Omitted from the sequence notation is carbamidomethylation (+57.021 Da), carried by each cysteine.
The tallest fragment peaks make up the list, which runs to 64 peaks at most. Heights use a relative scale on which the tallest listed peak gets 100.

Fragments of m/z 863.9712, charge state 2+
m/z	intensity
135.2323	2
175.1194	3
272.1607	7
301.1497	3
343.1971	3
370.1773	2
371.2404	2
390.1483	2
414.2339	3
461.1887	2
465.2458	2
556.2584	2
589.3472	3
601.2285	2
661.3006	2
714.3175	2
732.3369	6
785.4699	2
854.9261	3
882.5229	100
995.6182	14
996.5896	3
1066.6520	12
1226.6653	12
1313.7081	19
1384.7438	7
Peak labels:
175.12,y1 +R
371.24,y3 +PV
589.35,y5 +FA
785.47,y7 +PV
882.52,y8 +P
995.62,y9 +I
1066.65,y10 +A
1226.67,y11 +C
1313.71,y12 +S
1384.74,y13 +A
272.16,b3 +SAI
343.20,b4 +A
414.23,b5 +A
661.30,b7 +SC
732.34,b8 +A
714.32,b8-H2O
390.15,internal AASC
Suggested sequence: SAIAASCAIPPVFAPVR 99%
Mods: only the fixed ones | Chemical formula: C78H127N21O21S | Calculated monoisotopic mass: 1725.9236 Da | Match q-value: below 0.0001 | Organism: Brucella abortus | Measured neutral mass: 1725.928 Da

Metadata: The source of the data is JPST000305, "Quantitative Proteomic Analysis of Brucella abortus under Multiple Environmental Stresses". Species of origin: Brucella abortus. Conditions of this sample: strain: 104-M; material: cells. The sample was digested using trypsin. The experiment used Q Exactive as its mass spectrometer.